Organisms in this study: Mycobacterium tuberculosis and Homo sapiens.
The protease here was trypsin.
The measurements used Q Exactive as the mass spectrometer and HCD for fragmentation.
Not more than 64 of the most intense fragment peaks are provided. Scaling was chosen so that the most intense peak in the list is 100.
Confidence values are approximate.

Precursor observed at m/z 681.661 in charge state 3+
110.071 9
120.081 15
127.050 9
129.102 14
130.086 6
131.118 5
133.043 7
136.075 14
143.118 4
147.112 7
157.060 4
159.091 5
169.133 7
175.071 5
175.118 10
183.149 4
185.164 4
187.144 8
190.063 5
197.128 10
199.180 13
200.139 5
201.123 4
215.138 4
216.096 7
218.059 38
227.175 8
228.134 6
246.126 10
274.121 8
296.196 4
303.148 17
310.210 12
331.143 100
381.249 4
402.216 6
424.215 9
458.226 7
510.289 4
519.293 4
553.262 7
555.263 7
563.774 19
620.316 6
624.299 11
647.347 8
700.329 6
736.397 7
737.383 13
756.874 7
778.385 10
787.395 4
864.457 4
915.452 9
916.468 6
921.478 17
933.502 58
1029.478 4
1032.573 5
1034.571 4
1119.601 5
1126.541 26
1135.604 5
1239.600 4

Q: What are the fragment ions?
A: 175.118: y1+ +R, 519.293: y5+, 647.347: y6+ +Q, 778.385: y7+ +M, 915.452: y8+ +H, 458.226: y8++, 1126.541: y10+ +PN, 563.774: y10++, 620.316: y11++ +L, 700.329: y12++ +C(+57.02), 756.874: y13++ +L, 555.263: y10-NH3++, 624.299: b11-H2O++, 175.071: a2+, 331.143: internal MQA, 110.071: Imm-H, 133.043: Imm-C(cam)

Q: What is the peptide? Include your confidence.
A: DSTNLLC(+57.02)LPNHMQASVSR (near certain, 99%)

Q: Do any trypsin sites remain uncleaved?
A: Zero.

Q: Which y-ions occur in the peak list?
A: y1, y5, y6, y7, y8, y10, y11, y12 and y13.

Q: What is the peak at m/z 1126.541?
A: Peak m/z 1126.541 -> y10+: the last 10 residues (PNHMQASVSR), charge 1+.